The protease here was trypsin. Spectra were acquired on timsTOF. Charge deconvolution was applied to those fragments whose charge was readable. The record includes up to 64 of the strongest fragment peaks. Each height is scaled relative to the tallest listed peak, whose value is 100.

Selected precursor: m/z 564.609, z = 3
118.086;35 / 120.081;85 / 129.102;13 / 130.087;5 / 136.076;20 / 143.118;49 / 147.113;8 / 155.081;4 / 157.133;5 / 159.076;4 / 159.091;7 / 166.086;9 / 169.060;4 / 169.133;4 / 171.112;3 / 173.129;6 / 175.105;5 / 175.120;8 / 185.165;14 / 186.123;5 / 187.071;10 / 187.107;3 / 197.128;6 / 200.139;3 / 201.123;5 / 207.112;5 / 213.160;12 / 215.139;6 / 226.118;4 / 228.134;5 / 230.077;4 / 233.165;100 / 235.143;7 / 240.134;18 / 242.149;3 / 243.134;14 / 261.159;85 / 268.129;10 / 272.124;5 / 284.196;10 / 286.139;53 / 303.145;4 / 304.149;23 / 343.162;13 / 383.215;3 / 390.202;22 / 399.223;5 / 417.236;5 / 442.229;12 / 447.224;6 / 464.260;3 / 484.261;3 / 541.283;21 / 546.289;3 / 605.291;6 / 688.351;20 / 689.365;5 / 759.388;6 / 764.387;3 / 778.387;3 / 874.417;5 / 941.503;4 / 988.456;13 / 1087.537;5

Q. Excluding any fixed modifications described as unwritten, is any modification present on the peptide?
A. Yes, list carbamidomethylation on the N-terminus.

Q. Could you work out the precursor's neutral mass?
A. That works out to 1690.805 Da: (m/z − 1.00728) × 3.

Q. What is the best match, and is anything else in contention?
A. (+57.02)-LGDVYVNDAFGTAHR
Match confidence: 0.85
Could also be: anything else, probability 0.15

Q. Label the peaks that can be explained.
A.
mz,ion
120.081,immonium F
136.076,immonium Y
143.118,a1+
171.112,b1+
175.120,y1+
200.139,a2+
228.134,b2+
272.124,int. GDV
343.162,b3+
383.215,y3+
442.229,b4+
484.261,y4+
541.283,y5+
605.291,b5+
688.351,y6+
759.388,y7+
874.417,y8+
988.456,y9+

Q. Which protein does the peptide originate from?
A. Phosphoglycerate kinase 1 (Pgk1, P09411), residues 157 to 171; the same sequence is also encoded elsewhere (other genes: 1).